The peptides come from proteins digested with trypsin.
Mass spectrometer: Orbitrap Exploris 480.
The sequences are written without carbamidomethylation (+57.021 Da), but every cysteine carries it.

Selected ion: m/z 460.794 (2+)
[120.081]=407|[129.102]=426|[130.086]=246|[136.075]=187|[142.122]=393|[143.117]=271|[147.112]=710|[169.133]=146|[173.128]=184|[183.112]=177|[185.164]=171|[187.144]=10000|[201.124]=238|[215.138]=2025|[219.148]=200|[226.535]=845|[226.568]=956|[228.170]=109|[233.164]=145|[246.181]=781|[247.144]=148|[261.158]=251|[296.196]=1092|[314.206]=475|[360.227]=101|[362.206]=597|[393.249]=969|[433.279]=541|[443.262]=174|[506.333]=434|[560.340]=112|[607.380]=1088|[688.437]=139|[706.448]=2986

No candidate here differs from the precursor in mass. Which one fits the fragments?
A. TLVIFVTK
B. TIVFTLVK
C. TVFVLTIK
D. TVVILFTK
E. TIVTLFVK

It is E, TIVTLFVK.

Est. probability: 99%
What each peak is: 120.08 (Imm-F); 129.10 (y1-H2O); 130.09 (y1-NH3); 147.11 (y1); 173.13 (int. VT-CO); 183.11 (int. VT-H2O); 187.14 (a2); 201.12 (int. VT); 215.14 (b2); 219.15 (int. FV-CO); 228.17 (y2-H2O); 233.16 (int. LF-CO); 246.18 (y2); 247.14 (int. FV); 261.16 (int. LF); 296.20 (b3-H2O); 314.21 (b3); 360.23 (int. LFV); 362.21 (int. TLF); 393.25 (y3); 506.33 (y4); 607.38 (y5); 688.44 (y6-H2O); 706.45 (y6)